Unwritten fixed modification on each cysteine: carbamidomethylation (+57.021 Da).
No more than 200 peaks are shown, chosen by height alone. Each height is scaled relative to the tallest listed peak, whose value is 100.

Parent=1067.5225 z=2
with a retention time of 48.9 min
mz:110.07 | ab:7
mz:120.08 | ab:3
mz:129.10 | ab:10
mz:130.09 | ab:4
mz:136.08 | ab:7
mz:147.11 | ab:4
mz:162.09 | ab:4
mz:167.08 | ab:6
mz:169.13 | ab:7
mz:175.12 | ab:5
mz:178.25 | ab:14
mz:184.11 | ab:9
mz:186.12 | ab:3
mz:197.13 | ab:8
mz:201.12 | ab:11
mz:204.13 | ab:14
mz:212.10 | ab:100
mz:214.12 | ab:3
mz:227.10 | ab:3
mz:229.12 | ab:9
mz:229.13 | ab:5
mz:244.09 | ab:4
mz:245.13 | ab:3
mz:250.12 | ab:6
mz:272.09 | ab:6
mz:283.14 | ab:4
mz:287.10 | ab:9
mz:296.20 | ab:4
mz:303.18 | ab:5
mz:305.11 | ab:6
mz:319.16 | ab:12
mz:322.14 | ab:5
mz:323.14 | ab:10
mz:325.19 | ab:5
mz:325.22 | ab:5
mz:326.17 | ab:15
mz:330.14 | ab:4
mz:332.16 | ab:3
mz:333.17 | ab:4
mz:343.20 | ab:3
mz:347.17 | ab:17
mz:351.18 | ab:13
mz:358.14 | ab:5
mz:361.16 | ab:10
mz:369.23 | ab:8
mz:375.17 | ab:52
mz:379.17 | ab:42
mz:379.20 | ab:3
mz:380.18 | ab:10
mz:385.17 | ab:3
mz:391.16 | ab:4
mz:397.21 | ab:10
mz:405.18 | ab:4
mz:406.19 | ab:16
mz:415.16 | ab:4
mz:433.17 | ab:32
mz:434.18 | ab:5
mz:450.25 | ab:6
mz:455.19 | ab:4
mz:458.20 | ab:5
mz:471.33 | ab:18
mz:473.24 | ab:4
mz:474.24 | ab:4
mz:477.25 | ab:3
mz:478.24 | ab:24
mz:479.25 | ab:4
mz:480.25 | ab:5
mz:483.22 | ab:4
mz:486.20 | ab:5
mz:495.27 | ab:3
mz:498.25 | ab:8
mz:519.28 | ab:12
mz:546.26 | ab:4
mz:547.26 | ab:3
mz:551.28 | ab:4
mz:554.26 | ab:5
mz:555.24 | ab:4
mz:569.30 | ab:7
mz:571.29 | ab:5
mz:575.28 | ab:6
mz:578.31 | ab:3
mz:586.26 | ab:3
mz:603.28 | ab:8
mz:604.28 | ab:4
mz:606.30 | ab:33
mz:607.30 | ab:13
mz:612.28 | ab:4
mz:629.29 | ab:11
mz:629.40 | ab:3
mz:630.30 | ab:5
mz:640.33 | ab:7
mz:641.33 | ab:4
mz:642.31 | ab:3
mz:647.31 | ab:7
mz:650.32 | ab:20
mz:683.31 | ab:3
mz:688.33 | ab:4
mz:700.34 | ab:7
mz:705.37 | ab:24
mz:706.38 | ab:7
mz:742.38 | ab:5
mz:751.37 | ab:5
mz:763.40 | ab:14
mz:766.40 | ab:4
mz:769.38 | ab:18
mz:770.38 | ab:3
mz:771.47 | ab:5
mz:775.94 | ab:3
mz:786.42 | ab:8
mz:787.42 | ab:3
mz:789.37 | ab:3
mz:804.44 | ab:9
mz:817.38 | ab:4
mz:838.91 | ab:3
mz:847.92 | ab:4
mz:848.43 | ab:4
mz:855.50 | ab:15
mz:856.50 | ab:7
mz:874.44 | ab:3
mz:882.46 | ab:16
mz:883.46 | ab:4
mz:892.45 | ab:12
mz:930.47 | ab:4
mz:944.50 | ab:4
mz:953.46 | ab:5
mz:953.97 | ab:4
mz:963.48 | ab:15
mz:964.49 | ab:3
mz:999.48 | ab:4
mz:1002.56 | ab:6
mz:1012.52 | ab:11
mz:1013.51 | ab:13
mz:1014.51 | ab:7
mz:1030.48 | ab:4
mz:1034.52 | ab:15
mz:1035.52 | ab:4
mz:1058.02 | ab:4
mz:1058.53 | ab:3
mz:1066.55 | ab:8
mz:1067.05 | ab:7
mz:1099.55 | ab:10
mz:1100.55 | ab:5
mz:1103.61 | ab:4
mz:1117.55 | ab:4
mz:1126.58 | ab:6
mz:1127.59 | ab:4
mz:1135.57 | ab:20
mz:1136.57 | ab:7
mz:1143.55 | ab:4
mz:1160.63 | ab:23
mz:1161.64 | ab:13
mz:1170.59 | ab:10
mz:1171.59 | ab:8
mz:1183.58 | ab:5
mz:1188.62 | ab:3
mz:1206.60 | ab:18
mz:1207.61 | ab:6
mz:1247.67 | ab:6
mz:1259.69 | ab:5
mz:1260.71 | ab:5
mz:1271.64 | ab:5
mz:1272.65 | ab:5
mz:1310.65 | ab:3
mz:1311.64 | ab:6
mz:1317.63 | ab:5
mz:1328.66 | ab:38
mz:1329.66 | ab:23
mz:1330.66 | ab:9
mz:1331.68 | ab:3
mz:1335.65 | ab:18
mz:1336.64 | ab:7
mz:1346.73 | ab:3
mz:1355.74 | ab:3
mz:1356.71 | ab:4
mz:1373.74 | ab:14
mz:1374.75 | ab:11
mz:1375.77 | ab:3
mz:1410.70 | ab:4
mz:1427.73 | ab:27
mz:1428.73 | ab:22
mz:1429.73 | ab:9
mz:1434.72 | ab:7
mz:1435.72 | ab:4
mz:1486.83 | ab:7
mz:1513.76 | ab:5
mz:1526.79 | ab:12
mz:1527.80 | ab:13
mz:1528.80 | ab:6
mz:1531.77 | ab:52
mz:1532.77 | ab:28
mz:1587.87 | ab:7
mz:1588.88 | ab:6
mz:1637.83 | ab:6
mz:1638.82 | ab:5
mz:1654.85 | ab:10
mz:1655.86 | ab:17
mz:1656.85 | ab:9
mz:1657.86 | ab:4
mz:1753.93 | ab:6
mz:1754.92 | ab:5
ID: VEPNYPVEATAAEIMLSDGK
Estimated probability: 0.99
Lower-ranked matches: nothing close
PTMs: none
Mass error: +0.2 ppm
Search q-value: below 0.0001
Observed mass: 2133.030 Da
Residues whose order the peaks leave open: V1-E2
Interpreted peaks: 1531.77 y15, 375.17 internal PNY, 1532.77 y15 13C, 650.32 y6, 1135.57 y11, 1335.65 y13, 1206.60 y12, 406.19 y4, 326.17 b3, 963.48 y9, 1034.52 y10, 763.40 y7, 204.13 y2, 892.45 y8, 319.16 y3, 519.28 y5, 201.12 a2, 397.21 internal PVEA, 129.10 y1-H2O, 229.12 b2, 603.28 b5, 498.25 internal PVEAT, 1136.57 y11 13C, 136.08 immonium Y, 700.34 b6, 1434.72 y14, 1336.64 y13 13C, 569.30 internal PVEATA, 1207.61 y12 13C, 575.28 a5, 1513.76 y15-H2O, 1317.63 y13-H2O, 571.29 internal PNYPV, 953.46 y18++, 147.11 y1, 1035.52 y10 13C, 847.92 y16++, 953.97 y18++ 13C, 1435.72 y14 13C, 848.43 y16++ 13C, 999.48 b9, 130.09 y1-NH3, 474.24 internal NYPV, 1117.55 y11-H2O, 604.28 b5 13C, 766.40 y15++, 964.49 y9 13C, 874.44 y8-H2O, 683.31 b6-NH3, 186.12 y2-H2O, 838.91 y16-H2O++

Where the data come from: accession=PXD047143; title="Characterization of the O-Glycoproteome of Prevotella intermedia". The sample was sourced from Prevotella intermedia ATCC 25611 = DSM 20706. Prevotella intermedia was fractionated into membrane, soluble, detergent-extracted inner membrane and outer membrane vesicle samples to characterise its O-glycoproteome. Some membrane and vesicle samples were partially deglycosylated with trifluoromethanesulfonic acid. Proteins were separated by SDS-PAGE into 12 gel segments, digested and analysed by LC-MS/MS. Sample conditions: strain: ATCC 25611. enzyme=trypsin. Instrument: Orbitrap Fusion Lumos.